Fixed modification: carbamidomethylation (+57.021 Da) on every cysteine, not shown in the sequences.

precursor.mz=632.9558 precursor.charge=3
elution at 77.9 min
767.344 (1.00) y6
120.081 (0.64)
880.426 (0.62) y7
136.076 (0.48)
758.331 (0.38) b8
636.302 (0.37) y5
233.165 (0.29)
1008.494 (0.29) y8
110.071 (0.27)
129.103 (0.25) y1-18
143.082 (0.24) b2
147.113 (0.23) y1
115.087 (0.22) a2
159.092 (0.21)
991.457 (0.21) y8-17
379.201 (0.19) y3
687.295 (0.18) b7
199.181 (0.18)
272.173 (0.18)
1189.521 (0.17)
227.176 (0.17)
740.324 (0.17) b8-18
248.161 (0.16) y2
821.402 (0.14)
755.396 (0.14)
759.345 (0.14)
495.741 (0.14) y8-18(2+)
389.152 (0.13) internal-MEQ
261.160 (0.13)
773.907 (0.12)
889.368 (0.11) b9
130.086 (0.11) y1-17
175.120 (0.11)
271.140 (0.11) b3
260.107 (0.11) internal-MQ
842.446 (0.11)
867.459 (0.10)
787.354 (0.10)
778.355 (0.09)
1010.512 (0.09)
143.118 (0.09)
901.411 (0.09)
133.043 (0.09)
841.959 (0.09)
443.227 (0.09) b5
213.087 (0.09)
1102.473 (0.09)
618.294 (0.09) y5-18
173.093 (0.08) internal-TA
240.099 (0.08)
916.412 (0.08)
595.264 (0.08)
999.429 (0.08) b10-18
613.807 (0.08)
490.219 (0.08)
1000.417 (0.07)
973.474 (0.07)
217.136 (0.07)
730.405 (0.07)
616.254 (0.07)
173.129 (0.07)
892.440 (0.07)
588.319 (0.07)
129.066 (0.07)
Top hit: AAQTAEDAMQIMEQMTK 99%
Mass error: +1.5 ppm
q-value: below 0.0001
Organism: Mus musculus
Neutral mass: 1895.846 Da

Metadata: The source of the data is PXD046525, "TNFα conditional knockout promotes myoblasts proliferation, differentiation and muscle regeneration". In terms of species, the sample is from Mus musculus. The sample: material: primary myoblasts; genotype: floxed control (Tnf flox); time: 2 days differentiation; extract: cytoplasmic protein fraction. Digestion of the proteins employed trypsin. The peptide ions were fragmented by HCD; the mass spectrometer was Orbitrap Exploris 480.